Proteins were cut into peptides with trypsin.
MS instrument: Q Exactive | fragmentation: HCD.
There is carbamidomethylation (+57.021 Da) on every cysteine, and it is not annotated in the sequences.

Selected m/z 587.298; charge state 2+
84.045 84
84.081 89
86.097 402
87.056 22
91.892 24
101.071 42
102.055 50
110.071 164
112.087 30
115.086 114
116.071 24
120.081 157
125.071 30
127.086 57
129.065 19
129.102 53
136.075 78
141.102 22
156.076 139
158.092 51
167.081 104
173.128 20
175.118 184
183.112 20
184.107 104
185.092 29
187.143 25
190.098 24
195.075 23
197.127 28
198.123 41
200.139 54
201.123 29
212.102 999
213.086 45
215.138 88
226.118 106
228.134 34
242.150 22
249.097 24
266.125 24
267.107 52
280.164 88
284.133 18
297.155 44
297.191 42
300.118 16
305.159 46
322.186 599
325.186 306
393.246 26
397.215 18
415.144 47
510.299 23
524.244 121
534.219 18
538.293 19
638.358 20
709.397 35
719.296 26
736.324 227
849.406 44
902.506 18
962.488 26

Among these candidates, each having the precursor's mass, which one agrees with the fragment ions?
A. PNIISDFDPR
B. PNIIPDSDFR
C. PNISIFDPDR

Answer: B
b and y ions matched to peaks: 6 for A, 8 for B and 5 for C.

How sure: very strong, 99%
Interpreted peaks: b2 = 212.102; y2 = 322.186; Imm-L/I = 86.097; b3 = 325.186; y6 = 736.324; y1 = 175.118; Imm-F = 120.081; y4 = 524.244; a2 = 184.107; internal NI-28 = 200.139; y1-17 = 158.092; internal PDSD = 415.144; y2-17 = 305.159; internal PD = 213.086; y7 = 849.406; a3 = 297.191; internal NI = 228.134; Imm-R-17 = 112.087; internal PD-28 = 185.092; y8 = 962.488; y6-17 = 719.296; b2-17 = 195.075; Imm-N = 87.056; internal PDS = 300.118